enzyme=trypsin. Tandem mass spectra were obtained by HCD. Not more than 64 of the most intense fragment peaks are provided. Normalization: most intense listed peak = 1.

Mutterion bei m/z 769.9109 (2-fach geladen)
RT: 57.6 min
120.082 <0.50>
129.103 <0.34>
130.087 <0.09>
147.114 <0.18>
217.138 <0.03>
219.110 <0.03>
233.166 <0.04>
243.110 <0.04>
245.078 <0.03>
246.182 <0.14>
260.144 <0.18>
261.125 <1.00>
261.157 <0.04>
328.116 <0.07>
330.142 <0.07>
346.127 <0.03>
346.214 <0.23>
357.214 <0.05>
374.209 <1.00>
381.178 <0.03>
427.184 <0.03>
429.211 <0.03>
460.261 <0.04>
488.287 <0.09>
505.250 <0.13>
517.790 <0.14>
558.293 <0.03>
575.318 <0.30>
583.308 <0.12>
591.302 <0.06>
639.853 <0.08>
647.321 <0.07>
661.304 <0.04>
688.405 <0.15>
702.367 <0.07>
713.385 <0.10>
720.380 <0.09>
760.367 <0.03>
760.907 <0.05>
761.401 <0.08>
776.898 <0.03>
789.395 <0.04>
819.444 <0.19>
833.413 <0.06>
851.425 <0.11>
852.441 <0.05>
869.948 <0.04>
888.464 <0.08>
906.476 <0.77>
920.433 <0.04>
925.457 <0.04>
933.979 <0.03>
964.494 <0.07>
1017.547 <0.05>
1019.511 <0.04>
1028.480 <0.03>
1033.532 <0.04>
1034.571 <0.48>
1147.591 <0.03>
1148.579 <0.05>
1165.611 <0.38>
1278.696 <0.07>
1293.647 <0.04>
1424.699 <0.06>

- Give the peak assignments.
  y1: 147.11
y2: 246.18
y4: 488.29
y5: 575.32
y6: 688.41
y7: 819.44
y8: 906.48
y9: 1034.57
y9++: 517.79
y10: 1165.61
y10++: 583.31
y11: 1278.70
y11++: 639.85
y12++: 713.39
b2: 261.13
b3: 374.21
b4: 505.25
b6: 720.38
b7: 851.43
b11: 1293.65
b11++: 647.32
y1-H2O: 129.10
y1-NH3: 130.09
y3-NH3: 357.21
y5-NH3: 558.29
y8-H2O: 888.46
y9-NH3: 1017.55
y10-NH3: 1148.58
b6-H2O: 702.37
b7-H2O: 833.41
b9-H2O: 1033.53
a3: 346.21
prec-H2O++: 760.91
prec-NH3++: 761.40
internal NQ: 243.11
internal MK: 260.14
internal SNQ: 330.14
internal SNQV: 429.21
internal LMKS: 460.26
Imm-F: 120.08

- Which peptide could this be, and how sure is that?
  (+42.01)-AFLMKSMISNQVK
Confidence: high
Runners-up: none close

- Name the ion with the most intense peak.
  The ion b2 accounts for m/z 261.125: the first 2 residues (AF), charge 1+.